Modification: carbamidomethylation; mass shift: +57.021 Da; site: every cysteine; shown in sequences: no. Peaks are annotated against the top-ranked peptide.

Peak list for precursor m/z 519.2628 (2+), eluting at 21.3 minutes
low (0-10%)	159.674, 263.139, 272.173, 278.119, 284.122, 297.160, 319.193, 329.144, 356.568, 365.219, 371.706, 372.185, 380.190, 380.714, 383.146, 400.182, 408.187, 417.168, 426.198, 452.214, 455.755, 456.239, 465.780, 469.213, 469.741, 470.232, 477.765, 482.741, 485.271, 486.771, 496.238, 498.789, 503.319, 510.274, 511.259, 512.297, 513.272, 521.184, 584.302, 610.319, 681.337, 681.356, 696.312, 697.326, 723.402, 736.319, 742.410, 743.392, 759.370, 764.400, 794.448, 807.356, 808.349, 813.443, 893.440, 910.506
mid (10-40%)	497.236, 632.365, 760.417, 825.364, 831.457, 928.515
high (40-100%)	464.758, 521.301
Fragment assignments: 696.312 is y6 | 825.364 is y7 | 807.356 is y7-H2O | 808.349 is y7-NH3
Best match: VIEEGFTDK, very likely
PTMs: none
Formula: C46H72N10O17
Calculated monoisotopic mass: 1036.5077 Da
Backbone bonds with an ion: 2 of 8
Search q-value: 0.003
Protein match: K(+)-insensitive pyrophosphate-energized proton pump (hppA, Q9A8J0)
Location: 649-657
Organism: Caulobacter vibrioides
Neutral mass: 1036.511 Da

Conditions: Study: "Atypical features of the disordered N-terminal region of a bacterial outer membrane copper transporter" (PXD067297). The sample comes from Caulobacter vibrioides NA1000. Experimental condition: strain: NA1000; medium: PYE. Digested with trypsin. Instrument used: timsTOF Pro.